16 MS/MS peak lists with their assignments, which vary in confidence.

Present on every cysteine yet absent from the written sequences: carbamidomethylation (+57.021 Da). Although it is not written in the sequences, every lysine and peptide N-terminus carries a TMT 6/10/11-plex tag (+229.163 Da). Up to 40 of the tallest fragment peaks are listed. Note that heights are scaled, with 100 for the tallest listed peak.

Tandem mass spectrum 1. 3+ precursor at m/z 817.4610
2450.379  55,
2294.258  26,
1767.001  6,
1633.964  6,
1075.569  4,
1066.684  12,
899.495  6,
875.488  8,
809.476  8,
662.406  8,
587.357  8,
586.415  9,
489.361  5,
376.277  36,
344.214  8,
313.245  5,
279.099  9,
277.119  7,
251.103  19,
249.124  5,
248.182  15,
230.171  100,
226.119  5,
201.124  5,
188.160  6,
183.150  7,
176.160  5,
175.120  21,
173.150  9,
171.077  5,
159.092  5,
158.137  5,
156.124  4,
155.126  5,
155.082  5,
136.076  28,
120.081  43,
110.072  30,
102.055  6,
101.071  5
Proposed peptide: NFAALEVLREEEFSPLK 90%
Peak annotations: {"102.055": "immonium E", "120.081": "immonium F", "230.171": "tag ion", "344.214": "b1", "376.277": "y1", "489.361": "y2", "586.415": "y3", "875.488": "b6", "2450.379": "parent"}

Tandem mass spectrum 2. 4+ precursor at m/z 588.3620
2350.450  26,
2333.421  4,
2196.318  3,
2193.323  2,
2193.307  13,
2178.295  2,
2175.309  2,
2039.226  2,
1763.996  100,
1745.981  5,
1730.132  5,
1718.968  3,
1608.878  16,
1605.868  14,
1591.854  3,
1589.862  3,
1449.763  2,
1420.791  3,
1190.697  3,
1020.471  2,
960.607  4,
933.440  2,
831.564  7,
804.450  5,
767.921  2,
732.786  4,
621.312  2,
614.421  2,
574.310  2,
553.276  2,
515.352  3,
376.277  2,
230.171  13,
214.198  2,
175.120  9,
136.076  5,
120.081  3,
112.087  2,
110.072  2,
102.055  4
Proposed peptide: FEDSEKAKKPVR 60% or anything else 40%
Peak annotations: {"102.055": "immonium E", "112.087": "immonium R-17", "120.081": "immonium F", "175.120": "y1", "230.171": "tag ion", "621.312": "b3", "1730.132": "y9"}

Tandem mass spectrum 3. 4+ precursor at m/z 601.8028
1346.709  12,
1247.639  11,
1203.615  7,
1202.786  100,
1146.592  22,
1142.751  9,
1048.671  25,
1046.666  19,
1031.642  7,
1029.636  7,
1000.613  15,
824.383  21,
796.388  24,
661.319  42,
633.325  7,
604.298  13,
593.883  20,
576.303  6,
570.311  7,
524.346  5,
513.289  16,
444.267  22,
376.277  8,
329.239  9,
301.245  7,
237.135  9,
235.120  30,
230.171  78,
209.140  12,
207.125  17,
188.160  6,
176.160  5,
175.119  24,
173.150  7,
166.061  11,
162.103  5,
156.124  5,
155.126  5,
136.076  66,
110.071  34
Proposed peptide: VDCGYPHVTPKECNNR 99%
Peak annotations: {"110.071": "immonium H", "136.076": "immonium Y", "175.119": "y1", "230.171": "tag ion", "301.245": "a1", "329.239": "b1", "444.267": "b2", "576.303": "a3", "604.298": "b3", "633.325": "a4", "661.319": "b4", "796.388": "a5", "824.383": "b5", "1146.592": "y7", "1247.639": "y8", "1346.709": "y9"}

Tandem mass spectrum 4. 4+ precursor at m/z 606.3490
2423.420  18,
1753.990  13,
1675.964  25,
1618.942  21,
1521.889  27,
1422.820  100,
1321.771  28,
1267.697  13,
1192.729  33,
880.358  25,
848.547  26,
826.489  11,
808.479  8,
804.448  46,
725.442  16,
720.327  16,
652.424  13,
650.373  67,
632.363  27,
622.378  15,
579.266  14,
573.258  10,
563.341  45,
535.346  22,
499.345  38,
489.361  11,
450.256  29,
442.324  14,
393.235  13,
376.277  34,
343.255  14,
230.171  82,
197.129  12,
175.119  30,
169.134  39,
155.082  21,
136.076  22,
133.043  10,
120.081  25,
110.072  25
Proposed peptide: YGLSPGPVTESTRPVYLK 99%
Peak annotations: {"136.076": "immonium Y", "155.082": "internal PG", "169.134": "internal PV-28", "197.129": "internal PV", "230.171": "tag ion", "376.277": "y1", "393.235": "b1", "450.256": "b2", "489.361": "y2", "535.346": "a3", "563.341": "b3", "622.378": "a4", "632.363": "b4-18", "650.373": "b4", "652.424": "y3", "804.448": "b6", "848.547": "y5", "1192.729": "y8", "1321.771": "y9", "1422.820": "y10", "1521.889": "y11", "1618.942": "y12", "1675.964": "y13"}

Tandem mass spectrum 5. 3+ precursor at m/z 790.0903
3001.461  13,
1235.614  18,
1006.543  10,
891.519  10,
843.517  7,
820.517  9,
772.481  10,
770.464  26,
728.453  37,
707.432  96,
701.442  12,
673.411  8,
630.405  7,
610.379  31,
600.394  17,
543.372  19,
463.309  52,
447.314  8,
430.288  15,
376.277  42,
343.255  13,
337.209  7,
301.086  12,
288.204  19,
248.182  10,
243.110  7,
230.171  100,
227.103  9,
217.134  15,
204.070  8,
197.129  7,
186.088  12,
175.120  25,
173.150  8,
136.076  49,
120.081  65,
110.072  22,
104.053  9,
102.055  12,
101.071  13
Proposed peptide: LSLGQYDNDAGGQLPFSK 99%
Peak annotations: {"101.071": "immonium Q", "120.081": "immonium F", "136.076": "immonium Y", "186.088": "internal GQ", "230.171": "tag ion", "243.110": "internal GGQ", "343.255": "b1", "376.277": "y1", "430.288": "b2", "463.309": "y2", "543.372": "b3", "600.394": "b4", "610.379": "y3", "707.432": "y4", "728.453": "b5", "820.517": "y5", "891.519": "b6", "1006.543": "b7", "1235.614": "b9"}

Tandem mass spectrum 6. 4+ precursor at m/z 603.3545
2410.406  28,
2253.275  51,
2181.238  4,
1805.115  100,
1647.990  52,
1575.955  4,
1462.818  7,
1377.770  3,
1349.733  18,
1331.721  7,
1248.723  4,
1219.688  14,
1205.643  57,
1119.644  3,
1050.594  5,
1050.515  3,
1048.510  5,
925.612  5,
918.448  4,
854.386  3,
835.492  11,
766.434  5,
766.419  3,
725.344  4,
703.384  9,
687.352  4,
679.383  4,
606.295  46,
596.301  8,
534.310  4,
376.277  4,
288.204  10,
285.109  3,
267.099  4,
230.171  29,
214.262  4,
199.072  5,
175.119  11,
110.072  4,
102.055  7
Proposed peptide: SSSDPKGGKLSSESK 90%
Peak annotations: {"102.055": "immonium E", "230.171": "tag ion", "376.277": "y1", "606.295": "b4", "679.383": "y4", "766.419": "y5", "1805.115": "y11", "2410.406": "parent"}

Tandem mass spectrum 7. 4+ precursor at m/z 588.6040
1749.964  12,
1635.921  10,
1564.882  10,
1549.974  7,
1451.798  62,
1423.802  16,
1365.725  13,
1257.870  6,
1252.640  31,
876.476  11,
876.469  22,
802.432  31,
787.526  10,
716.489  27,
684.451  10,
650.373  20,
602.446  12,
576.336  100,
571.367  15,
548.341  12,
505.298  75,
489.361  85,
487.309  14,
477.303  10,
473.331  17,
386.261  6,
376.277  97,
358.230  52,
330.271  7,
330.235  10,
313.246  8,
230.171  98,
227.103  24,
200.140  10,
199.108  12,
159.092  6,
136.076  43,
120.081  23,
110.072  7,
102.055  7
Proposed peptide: QFAPEYEKIANILK 99%
Peak annotations: {"102.055": "immonium E", "120.081": "immonium F", "136.076": "immonium Y", "199.108": "internal PE-28", "227.103": "internal PE", "230.171": "tag ion", "330.235": "a1", "358.230": "b1", "376.277": "y1", "477.303": "a2", "487.309": "internal EK", "489.361": "y2", "505.298": "b2", "548.341": "a3", "576.336": "b3", "602.446": "y3", "650.373": "internal YEK", "716.489": "y4", "787.526": "y5", "802.432": "b5", "876.469": "internal PEYEK", "1257.870": "y7", "1423.802": "a8", "1451.798": "b8", "1549.974": "y9", "1564.882": "b9", "1635.921": "b10", "1749.964": "b11"}

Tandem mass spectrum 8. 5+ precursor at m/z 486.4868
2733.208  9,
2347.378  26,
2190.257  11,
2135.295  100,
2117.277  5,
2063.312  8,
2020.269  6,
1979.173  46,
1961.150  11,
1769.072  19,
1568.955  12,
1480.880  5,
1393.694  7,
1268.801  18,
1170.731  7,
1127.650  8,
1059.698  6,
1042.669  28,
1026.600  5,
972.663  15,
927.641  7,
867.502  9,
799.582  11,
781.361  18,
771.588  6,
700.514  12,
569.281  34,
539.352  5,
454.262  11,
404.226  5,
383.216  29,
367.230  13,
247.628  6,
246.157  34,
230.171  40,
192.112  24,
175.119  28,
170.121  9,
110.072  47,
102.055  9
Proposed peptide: LKVQDQMTKQHQTR 99%
Peak annotations: {"110.072": "immonium H", "175.119": "y1", "230.171": "tag ion", "404.226": "y3", "700.514": "b2", "771.588": "a3", "799.582": "b3", "927.641": "b4", "1026.600": "y6", "1042.669": "b5", "1127.650": "y7", "1170.731": "b6"}

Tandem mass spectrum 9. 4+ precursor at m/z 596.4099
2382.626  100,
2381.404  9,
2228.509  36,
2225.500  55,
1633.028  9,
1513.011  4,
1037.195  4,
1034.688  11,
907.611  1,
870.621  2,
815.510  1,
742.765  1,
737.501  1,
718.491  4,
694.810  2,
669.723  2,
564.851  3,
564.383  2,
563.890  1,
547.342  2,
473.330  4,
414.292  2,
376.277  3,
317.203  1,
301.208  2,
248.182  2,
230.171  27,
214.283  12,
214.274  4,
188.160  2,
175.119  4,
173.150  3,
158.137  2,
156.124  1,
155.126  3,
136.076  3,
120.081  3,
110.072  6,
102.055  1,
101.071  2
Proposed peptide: ALVKPKEVKPK 90%
Peak annotations: {"102.055": "immonium E", "230.171": "tag ion", "301.208": "b1", "376.277": "y1", "414.292": "b2", "473.330": "y2", "694.810": "y10^3+", "718.491": "b7-18^2+", "870.621": "b4", "1513.011": "y7", "2382.626": "parent"}

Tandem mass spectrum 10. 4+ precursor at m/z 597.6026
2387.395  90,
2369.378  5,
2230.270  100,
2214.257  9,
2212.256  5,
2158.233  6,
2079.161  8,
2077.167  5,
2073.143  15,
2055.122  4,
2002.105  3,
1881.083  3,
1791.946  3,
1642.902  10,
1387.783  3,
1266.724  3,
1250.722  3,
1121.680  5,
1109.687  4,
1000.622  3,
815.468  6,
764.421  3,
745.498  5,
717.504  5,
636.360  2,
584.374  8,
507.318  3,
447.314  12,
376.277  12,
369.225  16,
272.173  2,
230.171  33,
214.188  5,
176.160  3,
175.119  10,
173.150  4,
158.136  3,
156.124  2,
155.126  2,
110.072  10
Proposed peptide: ASKPGTHEKQEMK 99%
Peak annotations: {"110.072": "immonium H", "230.171": "tag ion", "376.277": "y1", "507.318": "y2", "636.360": "y3", "717.504": "a3", "745.498": "b3", "764.421": "y4", "1000.622": "b6", "1121.680": "y5", "1250.722": "y6", "1266.724": "b8", "1387.783": "y7", "1642.902": "y10", "1881.083": "b11", "2387.395": "parent"}

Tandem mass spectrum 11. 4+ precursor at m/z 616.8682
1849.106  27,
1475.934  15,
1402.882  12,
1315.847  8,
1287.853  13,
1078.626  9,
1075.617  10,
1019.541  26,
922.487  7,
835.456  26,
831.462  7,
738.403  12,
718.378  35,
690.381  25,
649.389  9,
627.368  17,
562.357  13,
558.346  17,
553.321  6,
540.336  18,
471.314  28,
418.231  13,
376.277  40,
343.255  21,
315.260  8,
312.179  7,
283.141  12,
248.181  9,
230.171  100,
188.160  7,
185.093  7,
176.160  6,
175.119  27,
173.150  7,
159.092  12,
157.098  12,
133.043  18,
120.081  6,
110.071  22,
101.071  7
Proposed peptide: KANKWSTPSGASWK 90%
Peak annotations: {"159.092": "immonium W", "230.171": "tag ion", "376.277": "y1", "562.357": "y2", "649.389": "y3", "1287.853": "a5", "1315.847": "b5", "1402.882": "b6"}

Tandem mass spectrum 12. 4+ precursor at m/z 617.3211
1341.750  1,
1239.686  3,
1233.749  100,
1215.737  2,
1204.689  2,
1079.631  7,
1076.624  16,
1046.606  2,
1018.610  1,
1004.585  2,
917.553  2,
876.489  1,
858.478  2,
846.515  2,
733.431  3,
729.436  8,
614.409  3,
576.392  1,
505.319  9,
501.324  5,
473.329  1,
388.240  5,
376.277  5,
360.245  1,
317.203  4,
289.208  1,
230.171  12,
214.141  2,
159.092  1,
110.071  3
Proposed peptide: KEGSWWHCNSCSLK 60% or anything else 40%
Peak annotations: {"110.071": "immonium H", "159.092": "immonium W", "230.171": "tag ion", "376.277": "y1", "576.392": "y3", "1018.610": "a5", "1046.606": "b5"}

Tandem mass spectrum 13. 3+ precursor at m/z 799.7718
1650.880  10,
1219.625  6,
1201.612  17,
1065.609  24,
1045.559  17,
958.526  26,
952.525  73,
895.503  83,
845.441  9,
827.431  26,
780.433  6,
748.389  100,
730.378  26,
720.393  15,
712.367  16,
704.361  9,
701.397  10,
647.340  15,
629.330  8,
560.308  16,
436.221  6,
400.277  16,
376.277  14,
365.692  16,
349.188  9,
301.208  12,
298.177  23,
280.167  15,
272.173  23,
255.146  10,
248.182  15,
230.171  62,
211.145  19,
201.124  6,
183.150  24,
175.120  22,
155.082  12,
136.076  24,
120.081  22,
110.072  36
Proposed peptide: AVCSTPLSSSLLGPPGTSALPR 99%
Peak annotations: {"155.082": "internal GP", "175.120": "y1", "183.150": "internal PL-28", "201.124": "internal LS", "211.145": "internal PL", "230.171": "tag ion", "255.146": "y2-17", "272.173": "y2", "280.167": "internal PLS-18", "298.177": "internal PLS", "301.208": "b1", "400.277": "b2", "560.308": "b3", "629.330": "b4-18", "647.340": "b4", "701.397": "y7", "720.393": "y15^2+", "730.378": "b5-18", "748.389": "b5", "780.433": "y8-18", "827.431": "b6-18", "845.441": "b6", "895.503": "y9", "952.525": "y10", "958.526": "b7", "1045.559": "b8", "1065.609": "y11", "1201.612": "b10-18", "1219.625": "b10"}

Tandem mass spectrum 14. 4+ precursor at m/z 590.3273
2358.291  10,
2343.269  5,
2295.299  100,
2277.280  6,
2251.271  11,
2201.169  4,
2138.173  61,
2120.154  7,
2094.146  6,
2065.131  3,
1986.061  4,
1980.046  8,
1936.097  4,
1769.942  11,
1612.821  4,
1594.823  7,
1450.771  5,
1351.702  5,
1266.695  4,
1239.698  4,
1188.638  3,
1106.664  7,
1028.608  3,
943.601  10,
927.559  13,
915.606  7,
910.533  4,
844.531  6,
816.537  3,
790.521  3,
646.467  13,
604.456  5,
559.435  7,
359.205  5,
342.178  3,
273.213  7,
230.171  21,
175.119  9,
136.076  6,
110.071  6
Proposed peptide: KSM[Oxidation]SVYCTPNKPSR 99%
Peak annotations: {"136.076": "immonium Y", "175.119": "y1", "230.171": "tag ion", "342.178": "y3-17", "359.205": "y3", "559.435": "a1", "646.467": "a2", "844.531": "b4-64", "910.533": "y6-17", "927.559": "y6", "943.601": "b5-64", "1028.608": "y7", "1106.664": "b6-64", "1188.638": "y8", "1266.695": "b7-64", "1351.702": "y9", "1450.771": "y10", "1936.097": "b11-64", "2358.291": "parent"}

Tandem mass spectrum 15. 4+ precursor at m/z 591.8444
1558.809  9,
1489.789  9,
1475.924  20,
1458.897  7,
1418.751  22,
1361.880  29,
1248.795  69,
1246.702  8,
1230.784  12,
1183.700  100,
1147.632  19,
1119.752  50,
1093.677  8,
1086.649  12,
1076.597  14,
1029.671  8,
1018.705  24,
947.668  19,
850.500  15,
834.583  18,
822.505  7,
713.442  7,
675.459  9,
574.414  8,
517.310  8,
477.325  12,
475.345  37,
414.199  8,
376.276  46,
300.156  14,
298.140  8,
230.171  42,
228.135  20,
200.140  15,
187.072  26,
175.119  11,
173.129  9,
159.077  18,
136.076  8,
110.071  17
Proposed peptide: VSVPTHPEAVGDASLTVVK 99%
Peak annotations: {"110.071": "immonium H", "228.135": "internal AVG", "230.171": "tag ion", "298.140": "internal PEA", "300.156": "internal EAV", "376.276": "y1", "475.345": "y2", "574.414": "y3", "675.459": "y4", "713.442": "b5", "822.505": "a6", "850.500": "b6", "1076.597": "b8", "1147.632": "b9", "1246.702": "b10", "1418.751": "b12", "1489.789": "b13", "1558.809": "b14-18"}

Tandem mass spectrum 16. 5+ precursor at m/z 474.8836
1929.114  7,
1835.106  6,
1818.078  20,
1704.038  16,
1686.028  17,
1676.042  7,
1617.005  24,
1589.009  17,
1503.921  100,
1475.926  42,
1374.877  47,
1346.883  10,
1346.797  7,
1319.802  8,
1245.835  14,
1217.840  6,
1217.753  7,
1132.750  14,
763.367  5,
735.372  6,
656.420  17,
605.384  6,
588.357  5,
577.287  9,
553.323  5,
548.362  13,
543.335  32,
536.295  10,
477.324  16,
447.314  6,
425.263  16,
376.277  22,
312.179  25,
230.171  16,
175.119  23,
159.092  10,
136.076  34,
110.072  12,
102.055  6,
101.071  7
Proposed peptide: MKGKLEELSNQLHR 99%
Peak annotations: {"101.071": "immonium Q", "102.055": "immonium E", "110.072": "immonium H", "175.119": "y1", "230.171": "tag ion", "312.179": "y2", "425.263": "y3", "536.295": "y4-17", "553.323": "y4", "1132.750": "b4", "1217.840": "a5", "1245.835": "b5", "1346.883": "a6", "1374.877": "b6", "1475.926": "a7", "1503.921": "b7", "1589.009": "a8", "1617.005": "b8", "1676.042": "a9", "1686.028": "b9-18", "1704.038": "b9", "1818.078": "b10", "1929.114": "b11-17"}

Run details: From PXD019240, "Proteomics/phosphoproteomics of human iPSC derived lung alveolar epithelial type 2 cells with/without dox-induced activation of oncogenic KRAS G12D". Organism of origin: Homo sapiens. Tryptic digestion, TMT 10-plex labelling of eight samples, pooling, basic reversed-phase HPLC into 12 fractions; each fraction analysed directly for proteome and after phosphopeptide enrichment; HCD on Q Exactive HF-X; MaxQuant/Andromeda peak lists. The digesting enzyme was trypsin. The data come from Q Exactive HF-X. Note that fragments of known charge are reported as if singly charged.